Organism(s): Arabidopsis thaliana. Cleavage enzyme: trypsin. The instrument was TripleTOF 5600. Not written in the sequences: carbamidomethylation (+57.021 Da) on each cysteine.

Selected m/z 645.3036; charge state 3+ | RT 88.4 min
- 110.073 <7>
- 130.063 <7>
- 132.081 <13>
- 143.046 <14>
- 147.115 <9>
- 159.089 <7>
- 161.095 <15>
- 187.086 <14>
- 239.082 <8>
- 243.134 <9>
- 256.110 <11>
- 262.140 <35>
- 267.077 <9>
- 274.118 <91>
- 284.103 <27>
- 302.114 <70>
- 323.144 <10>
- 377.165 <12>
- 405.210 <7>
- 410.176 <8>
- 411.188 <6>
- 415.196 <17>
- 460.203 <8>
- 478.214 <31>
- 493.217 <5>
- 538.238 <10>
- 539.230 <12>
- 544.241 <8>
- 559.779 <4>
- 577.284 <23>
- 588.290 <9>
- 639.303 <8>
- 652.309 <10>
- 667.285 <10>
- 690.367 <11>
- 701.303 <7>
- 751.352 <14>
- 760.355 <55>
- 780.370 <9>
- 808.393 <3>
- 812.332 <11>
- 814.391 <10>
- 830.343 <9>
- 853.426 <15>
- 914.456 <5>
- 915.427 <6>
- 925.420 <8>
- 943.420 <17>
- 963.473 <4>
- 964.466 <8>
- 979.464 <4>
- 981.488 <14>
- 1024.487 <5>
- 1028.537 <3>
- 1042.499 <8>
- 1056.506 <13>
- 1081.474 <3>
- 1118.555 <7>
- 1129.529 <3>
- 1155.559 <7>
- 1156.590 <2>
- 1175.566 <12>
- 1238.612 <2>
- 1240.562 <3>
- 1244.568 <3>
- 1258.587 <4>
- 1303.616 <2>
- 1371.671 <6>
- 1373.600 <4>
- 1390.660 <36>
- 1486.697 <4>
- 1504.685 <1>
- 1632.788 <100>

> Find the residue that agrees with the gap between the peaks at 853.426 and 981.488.
Observed difference: 128.062. Matching residue: glutamine (Q). Residue mass: 128.059.

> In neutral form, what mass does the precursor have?
The expression (m/z − 1.00728) × 3 evaluates to 1932.889 Da.

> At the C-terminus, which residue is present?
Lysine, written K.

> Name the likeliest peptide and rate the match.
DWLESQGHQYIVTDDK
Match confidence: confident

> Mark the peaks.
147.12 → y1
262.14 → y2
377.17 → y3
478.21 → y4
577.28 → y5
690.37 → y6
853.43 → y7
981.49 → y8
1118.56 → y9
559.78 → y9++
1175.57 → y10
588.29 → y10++
1303.62 → y11
652.31 → y11++
1390.66 → y12
760.36 → y13++
1632.79 → y14
302.11 → b2
415.20 → b3
544.24 → b4
1081.47 → b9
460.20 → y4-H2O
963.47 → y8-H2O
964.47 → y8-NH3
751.35 → y13-H2O++
808.39 → y14-NH3++
284.10 → b2-H2O
274.12 → a2
639.30 → parent-H2O+++
243.13 → int LE
323.14 → int QGH
405.21 → int QYI
410.18 → int SQGH
110.07 → imm H
159.09 → imm W

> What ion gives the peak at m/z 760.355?
The ion y13++ gives the peak at m/z 760.355; it corresponds to the last 13 residues (ESQGHQYIVTDDK), charge 2+.

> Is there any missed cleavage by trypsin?
No.